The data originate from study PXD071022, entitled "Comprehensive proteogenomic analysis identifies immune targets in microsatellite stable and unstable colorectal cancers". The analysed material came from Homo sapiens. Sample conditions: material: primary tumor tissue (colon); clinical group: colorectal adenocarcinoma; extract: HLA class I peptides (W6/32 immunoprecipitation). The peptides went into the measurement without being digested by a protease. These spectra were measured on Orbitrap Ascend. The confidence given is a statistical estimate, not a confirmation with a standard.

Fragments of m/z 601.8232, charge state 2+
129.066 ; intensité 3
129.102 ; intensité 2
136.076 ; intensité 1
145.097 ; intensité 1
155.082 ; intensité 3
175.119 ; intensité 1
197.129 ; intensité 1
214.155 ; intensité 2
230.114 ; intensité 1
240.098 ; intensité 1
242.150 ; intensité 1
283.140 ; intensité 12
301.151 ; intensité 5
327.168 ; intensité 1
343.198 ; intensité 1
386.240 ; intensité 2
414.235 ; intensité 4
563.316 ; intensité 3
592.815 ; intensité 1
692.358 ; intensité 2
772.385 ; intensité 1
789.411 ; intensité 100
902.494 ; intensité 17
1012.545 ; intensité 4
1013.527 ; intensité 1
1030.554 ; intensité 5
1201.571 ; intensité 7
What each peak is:
145.097 a2
155.082 b2-H2O
175.119 y1
214.155 internal QL-CO
230.114 internal TQ
242.150 internal QL
283.140 b3-H2O
301.151 b3
343.198 internal TQL
386.240 a4
414.235 b4
563.316 y5
592.815 prec-H2O^2
692.358 y6
772.385 y7-NH3
789.411 y7
902.494 y8
1012.545 y9-H2O
1013.527 y9-NH3
1030.554 y9
Match: ATQLPESTSLR (confidence 0.99)
PTMs: none | Calculated mass: 1201.6303 Da | Precursor error: +1.3 ppm | Share of listed intensity explained: 91% | Backbone bonds with an ion: 6 of 10 | Protein: NEDD8-activating enzyme E1 regulatory subunit (NAE1, Q13564) | Location: 128-138 | Organism: Homo sapiens | Measured neutral mass: 1201.632 Da